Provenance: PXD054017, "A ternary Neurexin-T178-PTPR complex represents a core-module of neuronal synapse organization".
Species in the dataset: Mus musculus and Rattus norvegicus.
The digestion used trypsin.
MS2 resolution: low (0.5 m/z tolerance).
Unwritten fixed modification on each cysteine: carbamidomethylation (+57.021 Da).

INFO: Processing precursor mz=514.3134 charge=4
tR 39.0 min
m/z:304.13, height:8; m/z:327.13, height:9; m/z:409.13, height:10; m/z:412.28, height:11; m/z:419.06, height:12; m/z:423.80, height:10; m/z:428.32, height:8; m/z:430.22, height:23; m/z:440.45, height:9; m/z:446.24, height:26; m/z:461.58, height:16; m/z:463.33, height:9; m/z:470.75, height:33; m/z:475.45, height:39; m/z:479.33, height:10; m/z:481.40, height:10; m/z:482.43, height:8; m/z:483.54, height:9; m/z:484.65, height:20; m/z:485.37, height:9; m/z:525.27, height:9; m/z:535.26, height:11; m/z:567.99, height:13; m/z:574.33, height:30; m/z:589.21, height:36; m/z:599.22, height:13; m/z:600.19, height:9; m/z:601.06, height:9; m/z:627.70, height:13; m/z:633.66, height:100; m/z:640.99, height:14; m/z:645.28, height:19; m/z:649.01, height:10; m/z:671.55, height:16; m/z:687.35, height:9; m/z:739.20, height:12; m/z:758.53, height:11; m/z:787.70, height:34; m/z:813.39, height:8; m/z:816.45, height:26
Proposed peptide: (+27.99)-KPVKPPVSPKPILSQPVSK [about even, 55%] / K(+27.99)PVKPPVSPKPILSQPVSK [less likely, 20%]
The fragments leave the site open.
Precursor neutral mass: 2053.224 Da
Fragment assignments for the first candidate: 412.28 is y4-H2O, 430.22 is y4, 463.33 is b4-H2O, 470.75 is b13^3 or b9-H2O^2, 481.40 is b4, 633.66 is y18^3, 640.99 is y12^2, 645.28 is y6, 649.01 is b12^2, 739.20 is y14^2, 758.53 is y7, 787.70 is y15^2, 813.39 is b15^2